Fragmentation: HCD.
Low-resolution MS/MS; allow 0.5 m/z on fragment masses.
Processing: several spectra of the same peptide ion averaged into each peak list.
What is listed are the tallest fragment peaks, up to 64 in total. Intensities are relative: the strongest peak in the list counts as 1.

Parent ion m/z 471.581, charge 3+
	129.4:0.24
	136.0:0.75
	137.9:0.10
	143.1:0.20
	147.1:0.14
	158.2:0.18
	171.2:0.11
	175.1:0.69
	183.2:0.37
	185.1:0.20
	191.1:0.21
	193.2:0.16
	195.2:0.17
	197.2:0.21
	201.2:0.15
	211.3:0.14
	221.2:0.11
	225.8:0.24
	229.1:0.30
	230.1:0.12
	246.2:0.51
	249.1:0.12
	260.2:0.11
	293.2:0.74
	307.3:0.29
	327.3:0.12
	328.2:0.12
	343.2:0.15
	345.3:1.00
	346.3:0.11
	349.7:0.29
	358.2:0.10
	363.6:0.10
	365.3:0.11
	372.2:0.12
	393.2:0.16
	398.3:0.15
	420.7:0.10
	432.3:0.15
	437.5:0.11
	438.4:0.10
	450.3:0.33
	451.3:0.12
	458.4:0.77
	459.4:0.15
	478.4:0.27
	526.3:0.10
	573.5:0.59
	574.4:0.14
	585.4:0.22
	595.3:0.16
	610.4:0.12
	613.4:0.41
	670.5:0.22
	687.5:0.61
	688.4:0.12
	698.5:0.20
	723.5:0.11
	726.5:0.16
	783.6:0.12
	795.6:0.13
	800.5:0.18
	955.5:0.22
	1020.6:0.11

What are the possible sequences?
{"PGTHGYLNDLVAR": 0.99}

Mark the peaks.
175.1 [y1], 246.2 [y2], 345.3 [y3], 458.4 [y4], 573.5 [y5], 687.5 [y6], 800.5 [y7], 1020.6 [y9], 393.2 [b4], 197.2 [b4++], 450.3 [b5], 225.8 [b5++], 613.4 [b6], 307.3 [b6++], 726.5 [b7], 955.5 [b9], 478.4 [b9++], 158.2 [y1-NH3], 327.3 [y3-H2O], 670.5 [y6-NH3], 432.3 [b5-H2O], 595.3 [b6-H2O], 365.3 [a4], 420.7 [b8++ or y11+++], 136.0 [imm Y], 451.3 [b5 iso1], 459.4 [y4 iso1], 574.4 [y5 iso1], 688.4 [y6 iso1]

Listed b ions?
b4, b5, b6, b7 and b9.